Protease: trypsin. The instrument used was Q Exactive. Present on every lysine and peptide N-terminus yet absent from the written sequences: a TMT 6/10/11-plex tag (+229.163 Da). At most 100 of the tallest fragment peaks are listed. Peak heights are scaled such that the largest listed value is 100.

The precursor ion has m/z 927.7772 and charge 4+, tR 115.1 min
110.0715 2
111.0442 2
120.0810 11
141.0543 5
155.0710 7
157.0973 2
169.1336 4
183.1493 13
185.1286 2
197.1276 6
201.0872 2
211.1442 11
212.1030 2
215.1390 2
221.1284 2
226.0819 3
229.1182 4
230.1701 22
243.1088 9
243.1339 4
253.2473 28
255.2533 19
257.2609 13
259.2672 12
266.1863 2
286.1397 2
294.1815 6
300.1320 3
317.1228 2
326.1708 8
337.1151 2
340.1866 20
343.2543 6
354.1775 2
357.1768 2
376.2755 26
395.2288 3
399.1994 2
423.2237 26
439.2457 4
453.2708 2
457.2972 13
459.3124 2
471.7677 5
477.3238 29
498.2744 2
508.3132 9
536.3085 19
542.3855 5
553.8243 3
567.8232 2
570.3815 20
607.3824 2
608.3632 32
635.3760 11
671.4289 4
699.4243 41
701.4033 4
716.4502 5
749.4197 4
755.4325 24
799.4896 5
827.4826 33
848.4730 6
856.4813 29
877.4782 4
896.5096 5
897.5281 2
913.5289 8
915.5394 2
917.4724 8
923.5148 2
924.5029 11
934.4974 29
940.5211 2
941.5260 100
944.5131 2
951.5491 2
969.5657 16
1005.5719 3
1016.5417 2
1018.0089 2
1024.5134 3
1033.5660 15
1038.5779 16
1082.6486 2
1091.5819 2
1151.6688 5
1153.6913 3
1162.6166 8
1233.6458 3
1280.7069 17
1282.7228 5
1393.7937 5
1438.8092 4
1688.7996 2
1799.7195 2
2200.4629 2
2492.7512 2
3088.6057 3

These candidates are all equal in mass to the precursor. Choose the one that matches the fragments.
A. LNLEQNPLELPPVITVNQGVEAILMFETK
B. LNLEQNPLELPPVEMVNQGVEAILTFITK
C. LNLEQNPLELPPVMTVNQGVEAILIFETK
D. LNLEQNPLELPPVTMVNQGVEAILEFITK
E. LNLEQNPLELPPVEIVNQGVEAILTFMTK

Option E. Matched b and y ion counts: 12 for A, 12 for B, 12 for C, 12 for D and 20 for E.

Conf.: near certain
Peak identities: 120.0810 = F immonium, 157.0973 = internal GV, 169.1336 = internal PV-CO, 183.1493 = internal PL-CO, 185.1286 = internal AI, 197.1276 = internal PV, 201.0872 = internal EA, 211.1442 = internal PL, 212.1030 = internal NP, 215.1390 = internal LT, 229.1182 = internal VE, 230.1701 = cleaved tag, 243.1088 = internal QN, 243.1339 = internal LE, 286.1397 = internal GVE, 294.1815 = internal PPV, 300.1320 = internal NQG, 326.1708 = internal PVE, 340.1866 = internal PLE, 343.2543 = b1, 357.1768 = internal NLE, 376.2755 = y1, 399.1994 = internal VNQG, 423.2237 = internal PPVE, 453.2708 = internal PLEL, 457.2972 = b2, 459.3124 = y2-H2O, 477.3238 = y2, 536.3085 = internal PPVEI, 542.3855 = a3, 570.3815 = b3, 608.3632 = y3, 635.3760 = internal PPVEIV, 671.4289 = a4, 699.4243 = b4, 755.4325 = y4, 799.4896 = a5, 827.4826 = b5, 856.4813 = y5, 913.5289 = a6, 923.5148 = p-NH3 4+, 924.5029 = b6-NH3, 941.5260 = b6, 951.5491 = y6-H2O, 969.5657 = y6, 1038.5779 = b7, 1082.6486 = y7, 1151.6688 = b8, 1153.6913 = y8, 1280.7069 = b9, 1282.7228 = y9, 1393.7937 = b10, 1438.8092 = y11